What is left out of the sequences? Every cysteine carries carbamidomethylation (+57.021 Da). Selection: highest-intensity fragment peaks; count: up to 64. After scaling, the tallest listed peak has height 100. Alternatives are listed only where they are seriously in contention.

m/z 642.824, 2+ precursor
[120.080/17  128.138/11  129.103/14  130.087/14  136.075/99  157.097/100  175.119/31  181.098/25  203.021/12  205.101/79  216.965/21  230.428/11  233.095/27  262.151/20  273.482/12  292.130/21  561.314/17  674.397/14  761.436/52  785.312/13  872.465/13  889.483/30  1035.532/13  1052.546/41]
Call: TMYQSLLWSR, very high, 99%
Mods: none
Elemental formula: C58H89N15O16S
Matched intensity: 65%
Backbone bonds with an ion: 7 of 9
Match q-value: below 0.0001
Stretches of unproven order: T1-M2, L7-W8
Assigned peaks:
136.075 → imm. Y
175.119 → y1
205.101 → a2
233.095 → b2
262.151 → y2
292.130 → int. YQ
561.314 → y4
674.397 → y5
761.436 → y6
872.465 → y7-17
889.483 → y7
1035.532 → y8-17
1052.546 → y8

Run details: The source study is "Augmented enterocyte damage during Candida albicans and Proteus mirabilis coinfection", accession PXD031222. Organisms in this study: Candida albicans and Proteus mirabilis HI4320. The proteins were cleaved with trypsin. Instrument used: Q Exactive HF.